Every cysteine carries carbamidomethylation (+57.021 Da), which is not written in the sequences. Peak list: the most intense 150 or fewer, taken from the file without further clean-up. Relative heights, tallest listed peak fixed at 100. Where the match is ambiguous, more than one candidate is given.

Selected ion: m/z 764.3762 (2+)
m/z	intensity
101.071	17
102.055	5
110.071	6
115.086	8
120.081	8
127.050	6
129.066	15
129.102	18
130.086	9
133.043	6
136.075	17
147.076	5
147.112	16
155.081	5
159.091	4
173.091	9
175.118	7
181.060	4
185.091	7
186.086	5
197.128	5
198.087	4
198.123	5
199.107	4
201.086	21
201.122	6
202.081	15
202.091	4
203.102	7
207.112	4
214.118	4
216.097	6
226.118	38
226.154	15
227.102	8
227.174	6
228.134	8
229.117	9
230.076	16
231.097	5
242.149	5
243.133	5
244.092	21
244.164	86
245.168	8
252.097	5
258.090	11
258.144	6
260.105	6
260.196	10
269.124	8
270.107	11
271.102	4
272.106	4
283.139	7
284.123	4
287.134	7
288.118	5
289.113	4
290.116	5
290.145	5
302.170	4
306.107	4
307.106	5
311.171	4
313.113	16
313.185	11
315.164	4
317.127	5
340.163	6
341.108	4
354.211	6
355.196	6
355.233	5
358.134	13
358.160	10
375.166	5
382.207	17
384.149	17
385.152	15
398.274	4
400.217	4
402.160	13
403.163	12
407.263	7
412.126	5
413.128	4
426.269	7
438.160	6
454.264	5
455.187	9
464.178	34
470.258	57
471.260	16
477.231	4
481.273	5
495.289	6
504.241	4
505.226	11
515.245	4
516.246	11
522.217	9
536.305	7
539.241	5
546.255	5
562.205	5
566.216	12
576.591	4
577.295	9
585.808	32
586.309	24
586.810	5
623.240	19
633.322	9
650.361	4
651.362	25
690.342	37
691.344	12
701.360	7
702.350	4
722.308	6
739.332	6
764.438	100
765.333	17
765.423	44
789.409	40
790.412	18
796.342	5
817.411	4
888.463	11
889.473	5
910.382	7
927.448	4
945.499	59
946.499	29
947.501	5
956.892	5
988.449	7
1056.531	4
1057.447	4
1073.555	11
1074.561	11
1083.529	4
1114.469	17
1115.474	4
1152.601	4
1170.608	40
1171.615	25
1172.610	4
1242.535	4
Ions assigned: {"147.112": "y1 +K", "244.164": "y2 +P", "470.258": "y4 +PE", "633.322": "y5 +Y", "690.342": "y6 +G", "789.409": "y7 +V", "945.499": "y9 +GV", "1073.555": "y10 +Q", "1170.608": "y11 +P", "585.808": "y11(2+)", "129.066": "b2 +GA", "244.092": "b3 +D", "358.134": "b4 +N", "455.187": "b5 +P", "739.332": "b8 +QGV", "129.102": "y1-H2O", "130.086": "y1-NH3", "226.154": "y2-H2O", "355.196": "y3-H2O", "1056.531": "y10-NH3", "1152.601": "y11-H2O", "577.295": "y11-NH3(2+)", "341.108": "b4-NH3", "438.160": "b5-NH3", "566.216": "b6-NH3", "623.240": "b7-NH3", "722.308": "b8-NH3", "101.071": "a2", "216.097": "a3", "186.086": "internal QG", "198.123": "internal PQ-CO", "199.107": "internal PE-CO", "202.081": "internal DN-CO", "226.118": "internal PQ", "227.102": "internal PE", "230.076": "internal DN", "283.139": "internal PQG", "313.185": "internal GVVG", "340.163": "internal NPQ", "382.207": "internal PQGV", "481.273": "internal PQGVV", "102.055": "imm E", "136.075": "imm Y", "245.168": "y2 M+1", "471.260": "y4 M+1", "586.309": "y11(2+) M+1", "586.810": "y11(2+) M+2", "691.344": "y6 M+1", "790.412": "y7 M+1", "946.499": "y9 M+1", "947.501": "y9 M+2", "1074.561": "y10 M+1", "1171.615": "y11 M+1", "1172.610": "y11 M+2"}
Peptide call: GADNPQGVVGYPEPK (very high, 99%)
Mods: none; Error: +0.9 ppm; Source protein: Heterogeneous nuclear ribonucleoprotein R-like (LOC116302305, A0A6P8IKW7); Location: 574-588; Observed mass: 1526.738 Da; Cleavage: one end was not made by the enzyme

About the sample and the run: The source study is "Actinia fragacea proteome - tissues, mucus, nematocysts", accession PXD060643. The material is from Actinia fragacea. Experimental condition: extract: SDT buffer protein extract, trypsin digest. The proteins had been digested by trypsin. The data come from Q Exactive HF.